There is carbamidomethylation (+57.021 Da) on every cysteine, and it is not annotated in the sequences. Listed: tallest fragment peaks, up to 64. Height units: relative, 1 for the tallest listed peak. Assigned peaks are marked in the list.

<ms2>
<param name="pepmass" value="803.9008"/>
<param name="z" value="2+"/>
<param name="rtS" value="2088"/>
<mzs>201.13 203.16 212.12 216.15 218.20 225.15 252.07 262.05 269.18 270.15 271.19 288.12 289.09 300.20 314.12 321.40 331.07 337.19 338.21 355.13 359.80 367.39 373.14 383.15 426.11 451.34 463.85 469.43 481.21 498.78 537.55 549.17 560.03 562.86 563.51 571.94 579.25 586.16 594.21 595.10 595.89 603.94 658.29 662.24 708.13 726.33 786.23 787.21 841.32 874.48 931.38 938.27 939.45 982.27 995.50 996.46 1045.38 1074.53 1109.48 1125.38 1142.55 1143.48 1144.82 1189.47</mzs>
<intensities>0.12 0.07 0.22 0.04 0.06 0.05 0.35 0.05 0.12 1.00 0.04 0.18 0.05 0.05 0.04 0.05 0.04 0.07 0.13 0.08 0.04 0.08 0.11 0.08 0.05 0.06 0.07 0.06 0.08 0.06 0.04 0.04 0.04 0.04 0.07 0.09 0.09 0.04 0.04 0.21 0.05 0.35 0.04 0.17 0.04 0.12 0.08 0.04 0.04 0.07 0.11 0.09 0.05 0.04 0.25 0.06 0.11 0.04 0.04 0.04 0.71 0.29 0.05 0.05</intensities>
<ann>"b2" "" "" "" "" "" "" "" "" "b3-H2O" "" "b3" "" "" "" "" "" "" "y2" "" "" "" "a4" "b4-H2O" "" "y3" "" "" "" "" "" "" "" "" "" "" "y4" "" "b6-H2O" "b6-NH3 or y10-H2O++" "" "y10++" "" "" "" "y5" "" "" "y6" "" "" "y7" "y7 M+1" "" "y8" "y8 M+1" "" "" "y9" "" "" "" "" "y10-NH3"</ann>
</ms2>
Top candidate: ISSLPNGPDM[+15.9949]QLYR
Probability correct: 0.99
Mods: oxidation on M10
Precursor error: +3.1 ppm
Share of listed intensity explained: 43%
Backbone bonds with an ion: 11 of 13
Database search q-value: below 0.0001
From protein: Alkaline phosphatase D (phoD, P42251)
Location: 306-319
Species: Bacillus subtilis
Precursor neutral mass: 1605.787 Da

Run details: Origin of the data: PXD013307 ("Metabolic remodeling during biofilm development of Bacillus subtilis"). Sample source (organism): Bacillus subtilis subsp. subtilis NCIB 3610 = ATCC 6051 = DSM 10. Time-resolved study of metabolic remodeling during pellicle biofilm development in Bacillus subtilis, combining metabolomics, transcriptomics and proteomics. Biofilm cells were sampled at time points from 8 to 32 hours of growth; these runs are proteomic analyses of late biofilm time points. Recorded for this sample: strain: NCIB 3610; material: pellicle biofilm cells; time: 32 h. The protein sample was treated with trypsin for digestion. MS/MS fragmentation: HCD. Fragment tolerance: 0.5 m/z.